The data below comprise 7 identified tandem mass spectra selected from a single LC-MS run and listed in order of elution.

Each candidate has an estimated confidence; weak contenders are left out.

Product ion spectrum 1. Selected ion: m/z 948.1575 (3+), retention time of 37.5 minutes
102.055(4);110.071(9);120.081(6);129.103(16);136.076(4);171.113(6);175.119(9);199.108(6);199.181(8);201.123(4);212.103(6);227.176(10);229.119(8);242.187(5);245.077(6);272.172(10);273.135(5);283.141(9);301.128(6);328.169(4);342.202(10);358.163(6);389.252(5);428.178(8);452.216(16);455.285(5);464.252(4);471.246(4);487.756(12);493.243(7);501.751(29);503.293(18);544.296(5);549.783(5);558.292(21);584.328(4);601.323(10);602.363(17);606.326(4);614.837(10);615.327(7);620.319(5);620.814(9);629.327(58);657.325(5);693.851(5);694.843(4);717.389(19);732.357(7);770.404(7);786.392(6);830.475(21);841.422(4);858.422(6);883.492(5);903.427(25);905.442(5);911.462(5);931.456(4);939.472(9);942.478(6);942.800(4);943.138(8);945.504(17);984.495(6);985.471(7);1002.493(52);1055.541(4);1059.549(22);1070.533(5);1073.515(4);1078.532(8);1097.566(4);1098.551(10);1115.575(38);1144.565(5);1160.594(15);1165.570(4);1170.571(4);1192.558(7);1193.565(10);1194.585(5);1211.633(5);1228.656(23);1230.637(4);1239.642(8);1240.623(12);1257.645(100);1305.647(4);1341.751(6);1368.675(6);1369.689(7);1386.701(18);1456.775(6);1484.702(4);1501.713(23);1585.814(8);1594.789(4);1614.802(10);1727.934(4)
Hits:
1) MTLKEEGNVLLLDEPTNDLDVNTLR - almost certain, 99%
Theoretical neutral mass: 2841.4430 Da
Mass error: +2.7 ppm
Matched intensity: 76%
Bonds covered: 17 of 24
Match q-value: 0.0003
Protein: Energy-dependent translational throttle protein EttA (ettA, F0RAF7)
Location: 466-490
Peak labels: y(1) 175.119 | y(3) 389.252 | y(4) 503.293 | y(5) 602.363 | y(6) 717.389 | y(7) 830.475 | y(8) 945.504 | y(9) 1059.549 | y(10) 1160.594 | y(11) 1257.645 | y(11)++ 629.327 | y(12) 1386.701 | y(12)++ 693.851 | y(13) 1501.713 | y(14) 1614.802 | b(6) 732.357 | b(8) 903.427 | b(8)++ 452.216 | b(9) 1002.493 | b(9)++ 501.751 | b(10) 1115.575 | b(10)++ 558.292 | b(11) 1228.656 | b(11)++ 614.837 | b(12) 1341.751 | b(13) 1456.775 | b(14) 1585.814 | y(8)-H2O++ 464.252 | y(11)-H2O 1239.642 | y(11)-NH3 1240.623 | y(11)-H2O++ 620.319 | y(11)-NH3++ 620.814 | y(12)-H2O 1368.675 | y(13)-NH3 1484.702 | b(3)-H2O 328.169 | b(9)-H2O 984.495 | b(9)-NH3 985.471 | b(9)-NH3++ 493.243 | b(10)-H2O 1097.566 | b(10)-NH3 1098.551 | b(10)-NH3++ 549.783 | b(11)-NH3 1211.633 | b(11)-NH3++ 606.326 | precursor-NH3+++ 942.478 | PT-CO internal 171.113 | PT internal 199.108 | LL-CO internal 199.181 | LD-CO internal 201.123 | LL internal 227.176 | LD internal 229.119 | LK internal 242.187 | DE internal 245.077 | LLD internal 342.202 | LDE internal 358.163 | PTND internal 428.178 | LLLD internal 455.285 | LLDE internal 471.246 | Imm-E 102.055 | y(12)-H2O isotope 1369.689

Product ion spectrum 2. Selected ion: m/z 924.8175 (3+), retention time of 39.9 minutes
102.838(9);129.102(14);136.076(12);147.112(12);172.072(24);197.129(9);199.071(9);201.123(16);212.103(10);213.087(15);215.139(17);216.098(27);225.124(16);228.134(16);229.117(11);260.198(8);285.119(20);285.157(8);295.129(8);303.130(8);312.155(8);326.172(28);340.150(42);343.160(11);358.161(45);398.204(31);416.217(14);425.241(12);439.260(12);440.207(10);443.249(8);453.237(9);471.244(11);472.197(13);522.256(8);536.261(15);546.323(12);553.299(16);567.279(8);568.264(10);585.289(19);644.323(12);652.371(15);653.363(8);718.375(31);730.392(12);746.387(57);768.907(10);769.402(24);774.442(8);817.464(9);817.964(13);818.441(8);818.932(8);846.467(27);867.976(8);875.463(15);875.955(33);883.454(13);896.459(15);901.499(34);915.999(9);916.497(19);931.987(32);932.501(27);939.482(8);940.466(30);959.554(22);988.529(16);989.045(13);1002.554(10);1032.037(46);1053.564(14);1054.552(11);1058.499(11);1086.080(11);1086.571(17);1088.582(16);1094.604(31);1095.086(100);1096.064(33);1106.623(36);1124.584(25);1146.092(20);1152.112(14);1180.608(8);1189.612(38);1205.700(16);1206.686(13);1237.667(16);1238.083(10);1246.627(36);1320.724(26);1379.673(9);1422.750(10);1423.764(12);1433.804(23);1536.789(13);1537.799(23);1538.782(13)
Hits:
1) ELDLNPDIINVNGGAIALGHPLGCTGAK - highly likely, 90%
Protein: Acetyl-CoA acetyltransferase (Celly_2544, F0RIL7)
Location: 330-357
Peak labels: y(1) 147.112 | y(8) 746.387 | y(9) 883.454 | y(10) 940.466 | y(11) 1053.564 | y(12) 1124.584 | y(13) 1237.667 | y(16) 1422.750 | y(17) 1536.789 | y(17)++ 768.907 | y(18)++ 818.441 | y(19)++ 875.463 | y(20)++ 931.987 | y(21)++ 988.529 | b(3) 358.161 | b(4) 471.244 | b(5) 585.289 | y(1)-H2O 129.102 | y(2)-NH3 201.123 | y(23)-NH3++ 1086.080 | b(2)-H2O 225.124 | b(3)-H2O 340.150 | b(4)-H2O 453.237 | b(5)-H2O 567.279 | b(5)-NH3 568.264 | a(2) 215.139 | a(4) 443.249 | PDI internal 326.172 | DLN internal 343.160 | PDIIN internal 553.299 | PDIINV internal 652.371 | y(16) isotope 1423.764 | y(17) isotope 1537.799

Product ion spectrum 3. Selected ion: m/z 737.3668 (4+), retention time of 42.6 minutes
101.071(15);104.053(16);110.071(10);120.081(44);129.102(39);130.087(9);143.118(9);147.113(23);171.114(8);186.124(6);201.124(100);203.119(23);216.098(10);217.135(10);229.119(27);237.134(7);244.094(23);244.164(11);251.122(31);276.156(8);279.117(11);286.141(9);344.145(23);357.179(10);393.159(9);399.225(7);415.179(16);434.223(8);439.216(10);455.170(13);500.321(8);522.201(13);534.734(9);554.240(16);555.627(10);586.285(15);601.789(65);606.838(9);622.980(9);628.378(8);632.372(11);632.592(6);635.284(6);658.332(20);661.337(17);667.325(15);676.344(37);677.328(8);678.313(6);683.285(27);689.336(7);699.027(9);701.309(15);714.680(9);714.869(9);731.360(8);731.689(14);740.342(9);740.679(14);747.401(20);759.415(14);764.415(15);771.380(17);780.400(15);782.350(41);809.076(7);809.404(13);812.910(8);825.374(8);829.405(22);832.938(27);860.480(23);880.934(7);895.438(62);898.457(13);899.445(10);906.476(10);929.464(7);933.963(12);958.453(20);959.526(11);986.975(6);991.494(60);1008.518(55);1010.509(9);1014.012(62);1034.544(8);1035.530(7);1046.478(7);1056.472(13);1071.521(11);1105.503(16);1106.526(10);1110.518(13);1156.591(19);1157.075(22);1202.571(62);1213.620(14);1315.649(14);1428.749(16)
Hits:
1) FMNEIGLDPGIDHMSAMQVIDSIREK - highly likely, 90%
Theoretical neutral mass: 2945.4085 Da
Mass error: +10.0 ppm
Matched intensity: 28%
Bonds covered: 11 of 25
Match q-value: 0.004
Protein: Saccharopine dehydrogenase (NADP(+), L-lysine-forming) (Celly_0913, F0RDJ7)
Location: 122-147
Peak labels: y(1) 147.113 | y(2) 276.156 | y(5) 632.372 | y(6) 747.401 | y(7) 860.480 | y(18)++ 1014.012 | y(18)+++ 676.344 | y(19)++ 1071.521 | y(19)+++ 714.680 | y(21)++ 1156.591 | y(21)+++ 771.380 | y(22)+++ 809.076 | b(2) 279.117 | b(3) 393.159 | b(4) 522.201 | b(5) 635.284 | y(1)-H2O 129.102 | y(1)-NH3 130.087 | b(10)-H2O 1056.472 | a(2) 251.122 | GLD internal 286.141 | NEI internal 357.179 | IGLD internal 399.225 | Imm-Q 101.071 | Imm-M 104.053 | Imm-H 110.071 | Imm-F 120.081 | y(22)+++ isotope 809.404

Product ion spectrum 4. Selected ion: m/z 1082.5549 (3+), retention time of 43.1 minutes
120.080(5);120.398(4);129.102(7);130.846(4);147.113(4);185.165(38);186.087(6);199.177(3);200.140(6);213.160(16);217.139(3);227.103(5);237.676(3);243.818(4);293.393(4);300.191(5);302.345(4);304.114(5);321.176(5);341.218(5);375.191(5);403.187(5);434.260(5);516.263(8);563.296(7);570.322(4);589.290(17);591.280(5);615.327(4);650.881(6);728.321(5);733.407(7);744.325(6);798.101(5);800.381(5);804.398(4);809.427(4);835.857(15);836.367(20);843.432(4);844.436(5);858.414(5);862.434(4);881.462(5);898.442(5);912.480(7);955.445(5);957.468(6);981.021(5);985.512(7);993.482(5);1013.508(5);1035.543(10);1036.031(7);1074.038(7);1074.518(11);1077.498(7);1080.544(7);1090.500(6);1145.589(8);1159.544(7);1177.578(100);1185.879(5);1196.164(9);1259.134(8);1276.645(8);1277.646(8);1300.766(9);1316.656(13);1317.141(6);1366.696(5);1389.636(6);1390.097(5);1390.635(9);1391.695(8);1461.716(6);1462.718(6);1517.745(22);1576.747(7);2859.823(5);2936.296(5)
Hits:
1) VISTDVDNIESLKEQLANVPSMEGLELSSK - highly likely, 90%
Theoretical neutral mass: 3244.6385 Da
Mass error: +1.4 ppm
Matched intensity: 45%
Bonds covered: 14 of 29
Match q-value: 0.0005
Protein: Carbamoyl phosphate synthase small chain (carA, F0RF20)
Location: 136-165
Peak labels: y(1) 147.113 | y(3) 321.176 | y(4) 434.260 | y(5) 563.296 | y(7) 733.407 | y(9) 993.482 | y(10) 1080.544 | y(11) 1177.578 | y(11)++ 589.290 | y(12) 1276.645 | y(14) 1461.716 | b(2) 213.160 | b(3) 300.191 | b(5) 516.263 | b(6) 615.327 | b(18)++ 985.512 | y(1)-H2O 129.102 | y(8)-H2O 844.436 | y(11)-H2O 1159.544 | y(16)-NH3++ 843.432 | a(2) 185.165 | AN internal 186.087 | STD internal 304.114 | y(12) isotope 1277.646 | y(14) isotope 1462.718

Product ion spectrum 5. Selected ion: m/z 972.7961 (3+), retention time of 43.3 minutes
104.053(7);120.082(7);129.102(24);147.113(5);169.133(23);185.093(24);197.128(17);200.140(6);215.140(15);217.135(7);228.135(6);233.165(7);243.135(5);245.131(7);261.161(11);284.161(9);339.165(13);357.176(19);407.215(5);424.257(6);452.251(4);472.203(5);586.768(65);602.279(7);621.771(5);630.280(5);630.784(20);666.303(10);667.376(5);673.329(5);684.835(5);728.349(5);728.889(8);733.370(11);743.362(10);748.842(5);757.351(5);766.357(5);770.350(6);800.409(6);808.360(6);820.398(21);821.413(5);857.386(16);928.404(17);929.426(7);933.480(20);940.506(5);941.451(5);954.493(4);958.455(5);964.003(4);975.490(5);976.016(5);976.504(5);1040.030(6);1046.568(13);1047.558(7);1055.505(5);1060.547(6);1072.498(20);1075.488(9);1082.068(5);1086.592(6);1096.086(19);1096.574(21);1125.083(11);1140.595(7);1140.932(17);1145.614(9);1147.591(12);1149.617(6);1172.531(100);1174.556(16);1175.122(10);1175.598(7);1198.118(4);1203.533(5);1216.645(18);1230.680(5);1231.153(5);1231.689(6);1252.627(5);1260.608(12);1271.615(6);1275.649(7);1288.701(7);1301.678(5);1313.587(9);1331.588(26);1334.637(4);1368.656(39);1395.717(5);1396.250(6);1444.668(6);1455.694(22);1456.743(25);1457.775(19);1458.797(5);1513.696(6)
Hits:
1) IGEGDTGLNTGGM[Oxidation]GAISPVPFASEEFMSK at M+1 - highly likely, 90%
Theoretical neutral mass: 2914.3365 Da
Matched intensity: 40%
Bonds covered: 16 of 28
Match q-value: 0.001
Protein: Phosphoribosylamine--glycine ligase (purD, F0RHE9)
Location: 222-250
Peak labels: y(1) 147.113 | y(6) 770.350 | y(8) 928.404 | y(9) 1075.488 | y(10) 1172.531 | y(10)++ 586.768 | y(11) 1271.615 | y(12) 1368.656 | y(12)++ 684.835 | y(13) 1455.694 | y(13)++ 728.349 | y(15)++ 820.398 | b(4) 357.176 | b(5) 472.203 | b(7) 630.280 | b(8) 743.362 | b(9) 857.386 | b(10) 958.455 | b(12) 1072.498 | y(1)-H2O 129.102 | b(4)-H2O 339.165 | a(7) 602.279 | SPV internal 284.161 | Imm-M 104.053 | Imm-F 120.082

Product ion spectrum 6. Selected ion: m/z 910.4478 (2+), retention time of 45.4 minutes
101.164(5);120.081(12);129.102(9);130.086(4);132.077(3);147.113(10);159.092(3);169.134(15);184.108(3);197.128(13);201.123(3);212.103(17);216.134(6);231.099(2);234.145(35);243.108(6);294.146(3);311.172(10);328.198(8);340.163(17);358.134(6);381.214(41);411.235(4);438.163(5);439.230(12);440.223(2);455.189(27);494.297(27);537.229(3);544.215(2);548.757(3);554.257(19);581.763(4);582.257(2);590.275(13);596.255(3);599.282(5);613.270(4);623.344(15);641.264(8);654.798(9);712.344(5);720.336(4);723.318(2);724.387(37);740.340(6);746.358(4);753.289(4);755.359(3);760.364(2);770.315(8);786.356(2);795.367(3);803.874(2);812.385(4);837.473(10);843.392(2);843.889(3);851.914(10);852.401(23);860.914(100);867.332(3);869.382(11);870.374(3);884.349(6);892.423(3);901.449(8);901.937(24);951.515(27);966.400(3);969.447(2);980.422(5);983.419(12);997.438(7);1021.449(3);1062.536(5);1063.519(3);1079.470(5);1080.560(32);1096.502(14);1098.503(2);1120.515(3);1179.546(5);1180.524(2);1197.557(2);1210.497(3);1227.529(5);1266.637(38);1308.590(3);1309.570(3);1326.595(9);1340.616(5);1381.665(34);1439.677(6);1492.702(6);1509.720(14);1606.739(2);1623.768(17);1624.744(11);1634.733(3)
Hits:
1) VPNQDWENITELFSK - almost certain, 99%
Theoretical neutral mass: 1818.8788 Da
Mass error: +1.2 ppm
Matched intensity: 84%
Bonds covered: 14 of 14
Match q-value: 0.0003
Protein: Beta-Ala-His dipeptidase (Celly_1612, F0RA92)
Location: 335-349
Peak labels: y(1) 147.113 | y(2) 234.145 | y(3) 381.214 | y(4) 494.297 | y(5) 623.344 | y(6) 724.387 | y(7) 837.473 | y(8) 951.515 | y(9) 1080.560 | y(10) 1266.637 | y(11) 1381.665 | y(12) 1509.720 | y(12)++ 755.359 | y(13) 1623.768 | y(13)++ 812.385 | y(14)++ 860.914 | b(2) 197.128 | b(3) 311.172 | b(4) 439.230 | b(5) 554.257 | b(6) 740.340 | b(7) 869.382 | b(8) 983.419 | b(9) 1096.502 | b(10) 1197.557 | b(11) 1326.595 | b(12) 1439.677 | y(1)-H2O 129.102 | y(1)-NH3 130.086 | y(2)-H2O 216.134 | y(9)-H2O 1062.536 | y(9)-NH3 1063.519 | y(12)-NH3 1492.702 | y(12)-H2O++ 746.358 | y(13)-NH3 1606.739 | y(13)-NH3++ 803.874 | y(14)-H2O++ 851.914 | y(14)-NH3++ 852.401 | b(3)-NH3 294.146 | b(5)-NH3 537.229 | b(6)-NH3 723.318 | b(8)-NH3 966.400 | b(9)-NH3 1079.470 | b(10)-H2O 1179.546 | b(10)-NH3 1180.524 | b(11)-H2O 1308.590 | b(11)-NH3 1309.570 | a(2) 169.134 | a(4) 411.235 | a(6) 712.344 | precursor-H2O++ 901.449 | precursor-NH3++ 901.937 | PN-CO internal 184.108 | PN internal 212.103 | TE internal 231.099 | NQ internal 243.108 | PNQ internal 340.163 | NQD internal 358.134 | PNQD internal 455.189 | NQDW internal 544.215 | PNQDW internal 641.264 | PNQDWE internal 770.315 | Imm-F 120.081 | Imm-W 159.092

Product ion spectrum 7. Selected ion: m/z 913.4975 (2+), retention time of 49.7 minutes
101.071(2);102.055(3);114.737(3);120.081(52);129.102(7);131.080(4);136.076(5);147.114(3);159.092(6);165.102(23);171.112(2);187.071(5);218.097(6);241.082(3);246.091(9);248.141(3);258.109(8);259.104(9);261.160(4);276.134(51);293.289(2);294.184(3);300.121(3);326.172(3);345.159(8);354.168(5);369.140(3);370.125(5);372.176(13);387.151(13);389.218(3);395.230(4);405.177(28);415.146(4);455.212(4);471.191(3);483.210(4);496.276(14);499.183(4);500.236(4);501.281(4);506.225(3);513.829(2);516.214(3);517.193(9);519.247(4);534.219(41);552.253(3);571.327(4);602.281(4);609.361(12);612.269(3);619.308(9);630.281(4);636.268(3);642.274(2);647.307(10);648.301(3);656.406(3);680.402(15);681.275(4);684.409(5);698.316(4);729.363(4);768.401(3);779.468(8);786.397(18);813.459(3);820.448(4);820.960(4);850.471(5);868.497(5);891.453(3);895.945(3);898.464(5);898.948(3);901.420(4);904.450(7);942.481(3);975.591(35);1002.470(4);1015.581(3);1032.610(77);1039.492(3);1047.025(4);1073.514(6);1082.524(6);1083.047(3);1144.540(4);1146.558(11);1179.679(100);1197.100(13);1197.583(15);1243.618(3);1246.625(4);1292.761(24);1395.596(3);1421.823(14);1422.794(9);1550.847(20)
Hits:
1) FQEEIFGPVVALTTFK - almost certain, 99%
Theoretical neutral mass: 1824.9662 Da
Mass error: +7.8 ppm
Matched intensity: 67%
Bonds covered: 13 of 15
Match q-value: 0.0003
Protein: Aldehyde Dehydrogenase (Celly_1449, F0RIE5)
Location: 393-408
Peak labels: y(1) 147.114 | y(2) 294.184 | y(3) 395.230 | y(4) 496.276 | y(5) 609.361 | y(6) 680.402 | y(7) 779.468 | y(9) 975.591 | y(10) 1032.610 | y(11) 1179.679 | y(12) 1292.761 | y(13) 1421.823 | y(14) 1550.847 | b(2) 276.134 | b(3) 405.177 | b(4) 534.219 | b(5) 647.307 | y(1)-H2O 129.102 | y(10)-NH3 1015.581 | b(2)-NH3 259.104 | b(4)-H2O 516.214 | b(4)-NH3 517.193 | b(5)-NH3 630.281 | a(2) 248.141 | a(4) 506.225 | a(5) 619.308 | VA internal 171.112 | QE internal 258.109 | IF internal 261.160 | EEI-H2O internal 354.168 | QEE-H2O internal 369.140 | EEI internal 372.176 | QEE internal 387.151 | QEEI internal 500.236 | EEIF internal 519.247 | Imm-Q 101.071 | Imm-E 102.055 | Imm-F 120.081

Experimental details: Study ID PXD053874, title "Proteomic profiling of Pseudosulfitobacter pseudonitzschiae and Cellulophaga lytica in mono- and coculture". Species listed for the study: Cellulophaga lytica and Pseudosulfitobacter pseudonitzschiae. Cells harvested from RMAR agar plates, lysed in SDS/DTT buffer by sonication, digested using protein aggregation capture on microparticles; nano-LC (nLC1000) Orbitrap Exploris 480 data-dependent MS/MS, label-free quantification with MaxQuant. Recorded for this sample: material: cells from agar colonies; medium: RMAR agar (1.2% agar). Digestion protease: trypsin. Tandem mass spectra were obtained on Orbitrap Exploris 480 by means of HCD fragmentation.